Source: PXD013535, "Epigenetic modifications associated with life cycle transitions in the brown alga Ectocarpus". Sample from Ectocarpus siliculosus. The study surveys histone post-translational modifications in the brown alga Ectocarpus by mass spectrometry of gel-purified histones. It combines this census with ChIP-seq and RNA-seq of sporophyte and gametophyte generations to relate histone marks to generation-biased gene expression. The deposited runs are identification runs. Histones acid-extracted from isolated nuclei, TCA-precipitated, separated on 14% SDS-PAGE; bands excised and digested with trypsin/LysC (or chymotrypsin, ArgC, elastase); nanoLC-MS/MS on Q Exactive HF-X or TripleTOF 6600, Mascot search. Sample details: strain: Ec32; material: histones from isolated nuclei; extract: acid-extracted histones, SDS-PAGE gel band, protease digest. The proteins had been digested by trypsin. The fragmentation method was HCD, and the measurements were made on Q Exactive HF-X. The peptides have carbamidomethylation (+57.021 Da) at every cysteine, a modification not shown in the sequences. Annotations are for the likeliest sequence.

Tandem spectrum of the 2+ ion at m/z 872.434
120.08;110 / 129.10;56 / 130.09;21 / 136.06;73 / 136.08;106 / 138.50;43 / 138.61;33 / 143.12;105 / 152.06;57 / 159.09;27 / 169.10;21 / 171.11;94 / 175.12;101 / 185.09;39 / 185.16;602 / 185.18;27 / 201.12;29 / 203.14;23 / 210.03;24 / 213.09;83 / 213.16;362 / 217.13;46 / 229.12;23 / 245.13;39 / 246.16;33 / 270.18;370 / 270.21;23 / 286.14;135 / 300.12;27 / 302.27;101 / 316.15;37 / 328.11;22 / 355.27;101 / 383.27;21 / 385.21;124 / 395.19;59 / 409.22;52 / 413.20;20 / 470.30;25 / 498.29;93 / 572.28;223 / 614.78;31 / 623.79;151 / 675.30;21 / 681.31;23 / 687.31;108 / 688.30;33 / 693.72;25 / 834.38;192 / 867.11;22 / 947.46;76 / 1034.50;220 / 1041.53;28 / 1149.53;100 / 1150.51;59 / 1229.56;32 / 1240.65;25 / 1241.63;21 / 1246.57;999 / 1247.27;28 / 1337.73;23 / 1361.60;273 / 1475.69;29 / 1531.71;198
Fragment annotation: y1 +R 175.12 | y2 +A 246.16 | y3 +Y 409.22 | y4 +Y 572.28 | y5 +D 687.31 | y6 +F 834.38 | y7 +L 947.46 | y8 +S 1034.50 | y10 +PD 1246.57 | y10²⁺ 623.79 | y11 +D 1361.60 | y11²⁺ 681.31 | y13 +GL 1531.71 | b2 +LV 213.16 | b3 +G 270.18 | b4 +L 383.27 | b5 +D 498.29 | y10-NH3 1229.56 | y10-H2O²⁺ 614.78 | a2 185.16 | a4 355.27 | a5 470.30 | internal GL-CO 143.12 | internal GL 171.11 | internal DP-CO 185.09 | internal SL 201.12 | internal DP 213.09 | internal LD 229.12 | internal GLD 286.14 | internal PDS 300.12 | internal DSL 316.15 | internal DPD 328.11 | internal VGLD 385.21 | internal PDSL 413.20 | internal PDSLFD 675.30 | immonium F 120.08 | immonium Y 136.08
Candidate: LVGLDPDSLFDYYAR
Certainty: confident, 99%
Other contenders: none found
Molecular formula: C81H118N18O25 | Monoisotopic mass: 1742.8516 Da | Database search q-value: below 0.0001 | From protein: Carbamoyl phosphate synthase arginine-specific large chain (CPS, D8LQL4) | Taxon: Ectocarpus siliculosus | Order taken from the database: L1-V2, P6-D7